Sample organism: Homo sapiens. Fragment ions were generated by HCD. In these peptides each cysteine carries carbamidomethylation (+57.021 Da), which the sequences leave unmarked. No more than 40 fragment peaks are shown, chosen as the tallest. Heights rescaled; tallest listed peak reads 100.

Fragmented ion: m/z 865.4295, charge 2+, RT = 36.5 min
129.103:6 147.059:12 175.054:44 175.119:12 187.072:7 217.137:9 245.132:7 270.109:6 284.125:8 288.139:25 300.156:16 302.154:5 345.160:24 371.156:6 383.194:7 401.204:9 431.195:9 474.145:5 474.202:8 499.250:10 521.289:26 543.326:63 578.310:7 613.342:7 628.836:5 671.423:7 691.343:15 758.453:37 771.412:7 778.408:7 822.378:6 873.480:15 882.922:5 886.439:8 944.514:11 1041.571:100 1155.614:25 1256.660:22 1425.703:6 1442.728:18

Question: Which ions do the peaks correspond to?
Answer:
147.059  a(1)
175.054  b(1)
175.119  y(1)
187.072  int(GE)
284.125  int(PAD)
288.139  b(2)
300.156  int(LGE)
345.160  b(3)
371.156  int(PADS)
401.204  int(LGET)
474.202  b(4)
499.250  int(PADSK)
521.289  y(10)^2
543.326  y(5)
578.310  y(11)^2
628.836  y(12)^2
671.423  y(6)
758.453  y(7)
778.408  y(15)^2
873.480  y(8)
944.514  y(9)
1041.571  y(10)
1155.614  y(11)
1256.660  y(12)
1425.703  y(14)-17
1442.728  y(14)

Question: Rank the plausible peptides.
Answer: (+43.01)-MLGETNPADSKPGTIR (0.99)

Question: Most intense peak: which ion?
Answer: The ion y(10) gives the peak at m/z 1041.571; it corresponds to the last 10 residues (PADSKPGTIR), charge 1+.